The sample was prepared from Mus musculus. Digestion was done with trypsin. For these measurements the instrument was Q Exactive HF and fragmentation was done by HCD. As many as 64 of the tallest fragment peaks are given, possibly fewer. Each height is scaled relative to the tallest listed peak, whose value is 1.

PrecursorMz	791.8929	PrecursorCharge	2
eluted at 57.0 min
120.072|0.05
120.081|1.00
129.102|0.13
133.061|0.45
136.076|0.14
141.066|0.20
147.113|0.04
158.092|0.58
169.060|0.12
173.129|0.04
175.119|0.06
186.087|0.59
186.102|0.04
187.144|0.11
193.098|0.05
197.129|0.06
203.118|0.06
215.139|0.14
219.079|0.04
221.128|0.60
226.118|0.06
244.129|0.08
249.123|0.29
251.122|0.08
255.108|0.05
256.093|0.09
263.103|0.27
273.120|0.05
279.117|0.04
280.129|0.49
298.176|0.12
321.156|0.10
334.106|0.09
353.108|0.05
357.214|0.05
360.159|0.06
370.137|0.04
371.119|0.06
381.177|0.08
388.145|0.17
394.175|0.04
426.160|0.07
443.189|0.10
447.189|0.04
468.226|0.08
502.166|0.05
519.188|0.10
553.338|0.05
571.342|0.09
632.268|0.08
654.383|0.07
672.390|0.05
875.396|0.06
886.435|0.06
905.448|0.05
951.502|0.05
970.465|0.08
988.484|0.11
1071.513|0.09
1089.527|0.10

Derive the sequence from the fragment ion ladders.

Neutral mass 1581.771 Da (precursor m/z 791.8929, 2+).

Take water plus a proton (19.018) as the start and read the y series from the C-terminus:
y1 133.061: +114.043 = N
y2 280.129: +147.068 = F
y3 381.177: +101.048 = T
y(n) 951.502: +570.325 = residues left unassigned
Subtracting the last y ion from MH+: 631.28 = residues left unassigned

Beginning at a proton (1.007), read the b ions from the N-terminus:
b2 186.087: +185.080 = a gap that may be A + N, or G + Q (this step gives no order)
b3 273.120: +87.033 = S
b4 388.145: +115.025 = D
b5 519.188: +131.043 = M
b6 632.268: +113.080 = L/I
b8 875.396: +243.128 = a gap that may be D + K, or R + S (this step gives no order)
b9 988.484: +113.088 = L/I
b10 1089.527: +101.043 = T

Given the precursor mass, the b ion at 1089.527 and the y ion at 381.177 break bonds that are 113.08 apart: L/I

So far the sequence reads <185.080>SDML<243.128>LTLTFN, with masses in place of the unread parts. Read L as L or I.

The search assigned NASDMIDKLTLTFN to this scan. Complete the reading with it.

185.080 Da is NA, whose residues add up to 185.080.
243.128 Da is DK, whose residues add up to 243.122.
The whole peptide comes to 1581.771 Da, against 1581.771 measured.

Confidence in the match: near certain, 99%
Fragment annotation:
120.081 → Imm-F
133.061 → y1
158.092 → a2
169.060 → b2-NH3
186.087 → b2
187.144 → int. LT-CO
197.129 → int. LT-H2O
215.139 → int. LT
221.128 → int. TF-CO
244.129 → int. DK
249.123 → int. TF
255.108 → b3-H2O
256.093 → b3-NH3
263.103 → y2-NH3
273.120 → b3
280.129 → y2
334.106 → int. SDM
357.214 → int. IDK
360.159 → int. DMI
370.137 → b4-H2O
371.119 → b4-NH3
381.177 → y3
388.145 → b4
447.189 → int. SDMI
502.166 → b5-NH3
519.188 → b5
632.268 → b6
875.396 → b8
951.502 → y8
970.465 → b9-H2O
988.484 → b9
1071.513 → b10-H2O
1089.527 → b10